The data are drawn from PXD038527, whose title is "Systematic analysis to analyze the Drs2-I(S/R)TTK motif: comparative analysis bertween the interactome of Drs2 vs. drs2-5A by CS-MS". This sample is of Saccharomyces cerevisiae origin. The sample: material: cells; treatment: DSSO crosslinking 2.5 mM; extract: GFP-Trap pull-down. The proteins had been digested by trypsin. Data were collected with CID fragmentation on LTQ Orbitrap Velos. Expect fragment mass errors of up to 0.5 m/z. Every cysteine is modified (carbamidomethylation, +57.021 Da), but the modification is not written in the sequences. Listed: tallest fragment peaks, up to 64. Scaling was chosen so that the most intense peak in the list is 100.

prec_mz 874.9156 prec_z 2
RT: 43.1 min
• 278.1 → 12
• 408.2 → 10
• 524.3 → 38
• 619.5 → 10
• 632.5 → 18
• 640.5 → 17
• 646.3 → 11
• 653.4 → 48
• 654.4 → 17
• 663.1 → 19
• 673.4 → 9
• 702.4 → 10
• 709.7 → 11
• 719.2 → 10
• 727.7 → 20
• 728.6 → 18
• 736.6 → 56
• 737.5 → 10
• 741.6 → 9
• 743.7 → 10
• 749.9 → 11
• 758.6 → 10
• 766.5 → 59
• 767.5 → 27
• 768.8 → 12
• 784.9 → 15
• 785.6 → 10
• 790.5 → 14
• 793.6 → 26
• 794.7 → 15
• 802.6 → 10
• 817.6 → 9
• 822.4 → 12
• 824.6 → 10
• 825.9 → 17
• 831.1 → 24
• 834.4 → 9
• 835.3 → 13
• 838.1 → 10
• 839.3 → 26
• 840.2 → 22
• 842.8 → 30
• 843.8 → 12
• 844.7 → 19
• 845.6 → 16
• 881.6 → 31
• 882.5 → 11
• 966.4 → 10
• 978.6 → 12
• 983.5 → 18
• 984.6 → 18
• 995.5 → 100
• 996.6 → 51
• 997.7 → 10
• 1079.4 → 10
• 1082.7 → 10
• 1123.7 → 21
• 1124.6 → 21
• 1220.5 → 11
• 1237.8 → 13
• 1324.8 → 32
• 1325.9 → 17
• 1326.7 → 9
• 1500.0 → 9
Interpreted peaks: y8 = 995.5; y6 = 766.5; y12 2+ = 736.6; y8 isotope = 996.6; y5 = 653.4; y4 = 524.3; y11 = 1324.8; y7 = 881.6; y6 isotope = 767.5; y13 2+ = 793.6; y9 = 1123.7; y11 2+ = 663.1; b8 = 983.5; y5 isotope = 654.4; y11 isotope = 1325.9; y10 = 1237.8; b2 = 278.1; y8-NH3 = 978.6; y7 isotope = 882.5; b3-NH3 = 408.2; y10 2+ = 619.5; b8-NH3 = 966.4
Possible peptides:
1. YNFSNKNDIETFTR	99%
Modifications: none
Share of listed intensity explained: 52%
Protein: Recyclin-1 (RCY1, P39531)
Protein positions: 140-153
Organism: Saccharomyces cerevisiae
Precursor neutral mass: 1747.817 Da